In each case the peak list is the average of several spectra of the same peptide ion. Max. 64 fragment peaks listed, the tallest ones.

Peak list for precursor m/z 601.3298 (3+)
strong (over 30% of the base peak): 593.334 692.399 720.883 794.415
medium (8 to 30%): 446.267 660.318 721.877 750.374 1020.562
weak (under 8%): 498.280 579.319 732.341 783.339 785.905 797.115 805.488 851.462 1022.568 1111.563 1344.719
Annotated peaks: y4+ at 446.267, y5+ at 593.334, y6+ at 692.399, y7+ at 805.488, y9+ at 1020.562, y10++ at 579.319, y12++ at 720.883, y13++ at 794.415, y13-NH3++ at 785.905
Best match: TLFPWHNTLVFGLTR - confident, 99%
PTMs: none
Cleavages seen: 8 of 14
Order not shown by the fragments: T1-L2, P4-W5, N7-T8, G12-R15

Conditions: The sample was sourced from Zea mays. Dissociation method: CID.